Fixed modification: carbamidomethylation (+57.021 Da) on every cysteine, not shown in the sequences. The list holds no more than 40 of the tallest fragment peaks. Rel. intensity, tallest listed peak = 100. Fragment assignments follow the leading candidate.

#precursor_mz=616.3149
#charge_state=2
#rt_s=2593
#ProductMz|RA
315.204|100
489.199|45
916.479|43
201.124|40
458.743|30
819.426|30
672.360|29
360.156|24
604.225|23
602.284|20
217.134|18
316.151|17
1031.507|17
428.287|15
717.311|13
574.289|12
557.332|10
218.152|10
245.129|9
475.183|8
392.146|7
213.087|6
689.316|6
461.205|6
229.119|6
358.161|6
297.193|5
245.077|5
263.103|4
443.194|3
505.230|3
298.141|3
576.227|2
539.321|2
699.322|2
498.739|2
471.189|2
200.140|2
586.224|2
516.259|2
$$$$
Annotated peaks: {"315.204": "y3", "489.199": "int. PFDE", "916.479": "y8", "201.124": "b2", "458.743": "y8++", "819.426": "y7", "672.360": "y6", "360.156": "int. DPF", "602.284": "int. PFDEI", "217.134": "int. PF-CO", "316.151": "b3", "1031.507": "y9", "428.287": "y4", "557.332": "y5", "218.152": "y2", "245.129": "int. PF", "475.183": "int. DPFD", "392.146": "int. FDE", "213.087": "int. DP", "229.119": "int. LD", "358.161": "int. DEI", "297.193": "y3-H2O", "245.077": "int. DE", "263.103": "int. FD", "505.230": "int. FDEI", "298.141": "b3-H2O", "539.321": "y5-H2O", "200.140": "y2-H2O", "516.259": "y9++"}
Suggested sequence: SLDPFDEIPAK [confident]
Calculated monoisotopic mass: 1230.6132 Da
Matched intensity: 87%
Backbone bonds with an ion: 8 of 10
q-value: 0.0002
Measured neutral mass: 1230.615 Da
Order not shown by the fragments: S1-L2, A10-K11

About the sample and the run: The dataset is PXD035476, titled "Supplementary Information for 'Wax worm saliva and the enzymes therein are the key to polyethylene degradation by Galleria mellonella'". The material is from Galleria mellonella. Saliva diluted in Tris-Cl/NaCl/DTT/glycerol buffer; tryptic peptides separated on Easy-nLC 1000 with PepMap C18 (15 cm), 60 min gradient; Q Exactive HF, data-dependent top-15 HCD, positive mode; Sequest/Proteome Discoverer search. Experimental condition: material: saliva; time: larva; medium: beeswax. Protease for the digest: trypsin. MS used: Q Exactive HF.